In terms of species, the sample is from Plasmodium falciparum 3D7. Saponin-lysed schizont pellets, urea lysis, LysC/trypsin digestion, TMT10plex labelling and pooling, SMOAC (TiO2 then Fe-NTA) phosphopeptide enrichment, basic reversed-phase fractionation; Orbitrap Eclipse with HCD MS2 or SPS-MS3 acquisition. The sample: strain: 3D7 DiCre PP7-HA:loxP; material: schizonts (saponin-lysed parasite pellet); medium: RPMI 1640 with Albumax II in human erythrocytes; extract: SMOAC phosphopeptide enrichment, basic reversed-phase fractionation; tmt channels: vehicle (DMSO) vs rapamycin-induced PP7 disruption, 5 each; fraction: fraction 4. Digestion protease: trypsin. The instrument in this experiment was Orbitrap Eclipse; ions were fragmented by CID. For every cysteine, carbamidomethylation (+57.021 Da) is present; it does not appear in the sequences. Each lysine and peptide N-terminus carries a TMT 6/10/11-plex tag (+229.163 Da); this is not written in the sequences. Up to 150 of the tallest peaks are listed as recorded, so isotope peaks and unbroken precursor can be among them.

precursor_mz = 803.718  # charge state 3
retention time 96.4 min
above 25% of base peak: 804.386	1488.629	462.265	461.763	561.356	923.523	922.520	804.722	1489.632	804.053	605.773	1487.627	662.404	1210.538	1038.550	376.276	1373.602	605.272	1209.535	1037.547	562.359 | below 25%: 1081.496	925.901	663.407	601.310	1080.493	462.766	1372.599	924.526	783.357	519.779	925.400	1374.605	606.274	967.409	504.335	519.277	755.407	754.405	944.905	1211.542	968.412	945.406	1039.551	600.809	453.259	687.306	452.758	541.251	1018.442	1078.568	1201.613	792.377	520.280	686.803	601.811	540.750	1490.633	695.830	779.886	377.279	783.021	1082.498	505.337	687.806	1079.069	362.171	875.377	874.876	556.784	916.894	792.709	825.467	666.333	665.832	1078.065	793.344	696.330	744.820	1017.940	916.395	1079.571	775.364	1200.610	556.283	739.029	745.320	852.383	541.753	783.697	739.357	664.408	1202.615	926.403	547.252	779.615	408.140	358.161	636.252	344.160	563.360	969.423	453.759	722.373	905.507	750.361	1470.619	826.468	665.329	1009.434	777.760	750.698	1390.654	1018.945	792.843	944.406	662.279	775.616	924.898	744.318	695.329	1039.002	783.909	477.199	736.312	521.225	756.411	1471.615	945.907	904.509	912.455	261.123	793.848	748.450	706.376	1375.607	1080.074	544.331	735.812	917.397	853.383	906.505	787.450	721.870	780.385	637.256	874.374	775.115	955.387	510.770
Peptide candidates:
- NNNS[+79.9663]IDLEYDPYTGQK | firm, 99%
Modifications: phosphorylation on S4
Calculated mass: 2408.1303 Da
Intensity explained: 55%
Bond coverage: 11 of 15
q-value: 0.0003
Protein: Uncharacterized protein (PF3D7_1036900, A0A143ZYL5)
Measured neutral mass: 2408.132 Da
Order not fixed by the main ion series: N1-I5
Matched peaks:
376.276,y1
504.335,y2
561.356,y3
662.404,y4
825.467,y5
922.520,y6
461.763,y6++
1037.547,y7
519.277,y7++
1200.610,y8
600.809,y8++
665.329,y9++
721.870,y10++
852.383,b5
967.409,b6
1080.493,b7
1209.535,b8
1372.599,b9
1487.627,b10
544.331,y3-NH3
904.509,y6-H2O
452.758,y6-H2O++
754.405,b5-H3PO4
344.160,internal PYT-H2O
358.161,internal DLE
362.171,internal PYT
408.140,internal EYD
477.199,internal DPYT
521.225,internal DLEY
547.252,internal PYTGQ
377.279,y1 isotope
453.259,y6-H2O++ isotope
453.759,y6-H2O++ 2nd isotope
462.265,y6++ isotope
462.766,y6++ 2nd isotope
505.337,y2 isotope
519.779,y7++ isotope
520.280,y7++ 2nd isotope
562.359,y3 isotope
563.360,y3 2nd isotope
601.310,y8++ isotope
601.811,y8++ 2nd isotope
663.407,y4 isotope
664.408,y4 2nd isotope
665.832,y9++ isotope
666.333,y9++ 2nd isotope
722.373,y10++ isotope
826.468,y5 isotope
853.383,b5 isotope
923.523,y6 isotope
924.526,y6 2nd isotope
968.412,b6 isotope
969.423,b6 2nd isotope
1038.550,y7 isotope
1039.551,y7 2nd isotope
1081.496,b7 isotope
1082.498,b7 2nd isotope
1210.538,b8 isotope
1211.542,b8 2nd isotope
1373.602,b9 isotope
1374.605,b9 2nd isotope
1375.607,b9 3rd isotope